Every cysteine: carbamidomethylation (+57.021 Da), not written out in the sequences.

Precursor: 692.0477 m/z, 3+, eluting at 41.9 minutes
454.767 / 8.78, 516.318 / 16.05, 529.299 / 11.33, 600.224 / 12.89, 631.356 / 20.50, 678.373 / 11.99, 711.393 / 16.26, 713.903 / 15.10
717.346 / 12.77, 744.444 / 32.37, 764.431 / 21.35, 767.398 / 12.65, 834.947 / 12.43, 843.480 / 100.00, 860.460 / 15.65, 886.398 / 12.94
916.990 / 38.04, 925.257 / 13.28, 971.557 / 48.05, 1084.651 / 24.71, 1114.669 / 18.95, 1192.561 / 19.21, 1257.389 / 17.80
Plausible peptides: {"AGLFGTTAGDVLQVIDVNKR": "very likely"}
Explained intensity: 47%
Backbone bonds with an ion: 9 of 19
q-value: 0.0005
Measured neutral mass: 2073.121 Da
Residues whose order the peaks leave open: A1-L3, F4-T6, G9-V11, Q13-V14, V17-R20
Peak annotations: y8 at 971.56, y17(2+) at 916.99, y6 at 744.44, y9 at 1084.65, y14(2+) at 764.43, y5 at 631.36, y4 at 516.32, y13(2+) at 713.90, y16-NH3(2+) at 834.95, y12(2+) at 678.37

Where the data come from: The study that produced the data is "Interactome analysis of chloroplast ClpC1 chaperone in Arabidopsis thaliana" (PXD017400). The biological material was derived from Arabidopsis thaliana. The sample: material: rosette leaf, StrepTactin affinity eluate. Digested with trypsin. The instrument in this experiment was Q Exactive.